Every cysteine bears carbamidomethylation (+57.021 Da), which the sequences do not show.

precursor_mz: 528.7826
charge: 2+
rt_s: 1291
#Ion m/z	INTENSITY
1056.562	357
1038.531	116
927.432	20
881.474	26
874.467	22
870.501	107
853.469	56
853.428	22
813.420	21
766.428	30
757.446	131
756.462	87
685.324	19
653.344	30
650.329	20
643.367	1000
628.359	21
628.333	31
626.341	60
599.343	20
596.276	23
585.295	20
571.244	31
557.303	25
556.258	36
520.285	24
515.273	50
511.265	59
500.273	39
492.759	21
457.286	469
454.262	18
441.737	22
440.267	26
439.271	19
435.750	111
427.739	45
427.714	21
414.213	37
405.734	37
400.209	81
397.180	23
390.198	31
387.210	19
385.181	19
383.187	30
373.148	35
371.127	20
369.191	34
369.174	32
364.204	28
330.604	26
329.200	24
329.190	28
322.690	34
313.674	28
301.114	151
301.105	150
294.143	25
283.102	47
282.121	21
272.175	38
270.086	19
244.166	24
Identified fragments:
- 244.166: y2
- 457.286: y4
- 643.367: y5
- 870.501: y7
- 435.750: y7++
- 500.273: y8++
- 301.114: b3
- 440.267: y4-NH3
- 626.341: y5-NH3
- 313.674: y5-NH3++
- 853.469: y7-NH3
- 283.102: b3-H2O
- 1056.562: precursor
- 400.209: int WGR
- 414.213: int NLW
Putative peptide: GENLWGRPK - secure
Mods: none; Molecular formula: C47H73N15O13; Matched intensity: 60%; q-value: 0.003; Protein: Small ribosomal subunit protein uS4 (rpsD, B8H053); Residues: 16-24

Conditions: The sample was sourced from Caulobacter vibrioides NA1000. Experimental condition: strain: NA1000; material: whole cells. Proteins were cut into peptides with trypsin. The mass spectrometer was timsTOF Pro.